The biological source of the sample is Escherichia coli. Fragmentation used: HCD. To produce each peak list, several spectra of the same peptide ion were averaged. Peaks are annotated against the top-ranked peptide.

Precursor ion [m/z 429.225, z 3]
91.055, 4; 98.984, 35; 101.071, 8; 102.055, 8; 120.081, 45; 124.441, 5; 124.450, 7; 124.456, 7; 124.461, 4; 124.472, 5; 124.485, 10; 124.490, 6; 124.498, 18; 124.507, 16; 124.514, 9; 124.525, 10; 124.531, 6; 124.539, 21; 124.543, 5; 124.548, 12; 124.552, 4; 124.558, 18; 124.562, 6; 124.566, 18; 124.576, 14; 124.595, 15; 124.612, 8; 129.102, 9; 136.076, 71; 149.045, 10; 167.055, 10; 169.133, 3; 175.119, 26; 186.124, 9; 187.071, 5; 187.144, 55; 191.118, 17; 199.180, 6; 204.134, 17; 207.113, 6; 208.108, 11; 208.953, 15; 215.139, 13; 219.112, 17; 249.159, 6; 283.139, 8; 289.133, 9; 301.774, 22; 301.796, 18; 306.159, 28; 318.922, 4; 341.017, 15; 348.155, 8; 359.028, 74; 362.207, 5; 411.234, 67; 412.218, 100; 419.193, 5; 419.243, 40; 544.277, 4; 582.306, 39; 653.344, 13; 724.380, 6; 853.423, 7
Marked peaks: 175.119: y1 +R; 306.159: y2 +M; 419.243: y3 +L; 582.306: y4 +Y; 653.344: y5 +A; 724.380: y6 +A; 853.423: y7 +E; 215.139: b2 +TI; 362.207: b3 +F; 289.133: y2-NH3; 544.277: b5-H2O; 187.144: a2; 348.155: int(FAE); 419.193: int(FAEA); 102.055: immonium E; 120.081: immonium F; 136.076: immonium Y
Suggested sequence: TIFAEAAYLMR - almost certain, 99%
PTMs: none; Calculated monoisotopic mass: 1284.6536 Da; Organism: Escherichia coli; Order not shown by the fragments: T1-I2